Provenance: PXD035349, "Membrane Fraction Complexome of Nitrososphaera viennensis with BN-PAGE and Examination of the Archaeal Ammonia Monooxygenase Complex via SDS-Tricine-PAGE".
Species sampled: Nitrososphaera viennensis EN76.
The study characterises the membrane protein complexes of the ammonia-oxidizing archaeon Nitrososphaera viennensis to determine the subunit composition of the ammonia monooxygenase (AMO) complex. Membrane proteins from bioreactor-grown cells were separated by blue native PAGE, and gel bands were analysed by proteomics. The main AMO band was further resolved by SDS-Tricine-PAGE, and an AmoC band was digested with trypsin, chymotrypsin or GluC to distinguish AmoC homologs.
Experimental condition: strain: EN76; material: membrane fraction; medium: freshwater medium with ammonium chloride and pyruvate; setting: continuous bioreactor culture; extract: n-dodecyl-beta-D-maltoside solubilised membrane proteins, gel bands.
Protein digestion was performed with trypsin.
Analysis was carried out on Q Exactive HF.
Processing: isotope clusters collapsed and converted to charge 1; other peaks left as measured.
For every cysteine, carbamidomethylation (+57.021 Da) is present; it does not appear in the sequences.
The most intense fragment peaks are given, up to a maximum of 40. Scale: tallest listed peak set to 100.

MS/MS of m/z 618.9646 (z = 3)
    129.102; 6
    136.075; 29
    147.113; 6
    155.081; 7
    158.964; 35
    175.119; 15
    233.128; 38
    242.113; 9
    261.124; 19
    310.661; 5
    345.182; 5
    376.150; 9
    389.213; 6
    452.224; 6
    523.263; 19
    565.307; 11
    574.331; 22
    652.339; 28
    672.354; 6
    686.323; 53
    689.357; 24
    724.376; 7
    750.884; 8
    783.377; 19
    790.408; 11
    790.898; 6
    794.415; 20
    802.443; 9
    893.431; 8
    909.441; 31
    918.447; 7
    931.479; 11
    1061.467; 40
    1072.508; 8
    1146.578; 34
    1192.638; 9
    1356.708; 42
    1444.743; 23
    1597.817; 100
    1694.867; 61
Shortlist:
- PGRPDYPYDAASLNYR (very strong)
Modifications: none; Explained intensity: 36%; Bonds covered: 10 of 15; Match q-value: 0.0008; Neutral mass: 1853.872 Da
Peak labels: b(6) = 686.323 | b(9) = 1061.467 | y(8) = 909.441 | imm(Y) = 136.075 | y(5) = 652.339 | y(7) = 794.415 | b(5) = 523.263 | b(7) = 783.377 | y(1) = 175.119 | y(4) = 565.307 | PDY internal = 376.150 | y(9) = 1072.508 | b(2) = 155.081 | y(3) = 452.224